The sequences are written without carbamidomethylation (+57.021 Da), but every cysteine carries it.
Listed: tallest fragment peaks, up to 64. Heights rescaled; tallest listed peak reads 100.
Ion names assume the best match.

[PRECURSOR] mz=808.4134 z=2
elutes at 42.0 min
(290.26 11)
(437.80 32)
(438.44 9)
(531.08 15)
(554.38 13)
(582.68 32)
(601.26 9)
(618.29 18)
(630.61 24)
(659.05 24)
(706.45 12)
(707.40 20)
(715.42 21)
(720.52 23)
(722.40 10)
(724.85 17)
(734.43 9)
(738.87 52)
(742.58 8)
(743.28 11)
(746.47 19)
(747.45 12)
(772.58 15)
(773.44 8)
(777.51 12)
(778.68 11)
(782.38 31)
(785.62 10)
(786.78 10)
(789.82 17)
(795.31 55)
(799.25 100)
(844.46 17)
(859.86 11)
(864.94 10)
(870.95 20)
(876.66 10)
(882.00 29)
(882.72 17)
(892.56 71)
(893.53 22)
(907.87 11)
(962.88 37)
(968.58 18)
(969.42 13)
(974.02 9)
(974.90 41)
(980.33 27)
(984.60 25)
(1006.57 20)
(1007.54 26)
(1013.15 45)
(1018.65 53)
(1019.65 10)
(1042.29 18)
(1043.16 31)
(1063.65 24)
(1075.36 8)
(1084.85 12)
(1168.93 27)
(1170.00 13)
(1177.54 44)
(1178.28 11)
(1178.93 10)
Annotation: 554.38 [y6], 630.61 [y14^2], 659.05 [y15^2], 706.45 [b8-H2O], 707.40 [b8-NH3], 715.42 [y16^2], 722.40 [y8], 799.25 [prec-H2O^2], 892.56 [y10], 893.53 [y10 13C], 1006.57 [y11], 1063.65 [y12]
First choice: GELGPVGNP[Oxidation]GPAGPAGPR
Certainty: unlikely
Runners-up: GELGPVGNPGP[Oxidation]AGPAGPR [unlikely]
Neutral mass: 1614.812 Da

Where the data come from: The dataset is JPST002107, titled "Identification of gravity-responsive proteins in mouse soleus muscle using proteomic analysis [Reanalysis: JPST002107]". The sample material stems from Mus musculus. Experimental condition: strain: C57BL/6J; material: soleus muscle; treatment: hypergravity. Digested with trypsin. Spectra were acquired on LTQ Orbitrap Elite. Fragment m/z values are accurate only to about 0.5.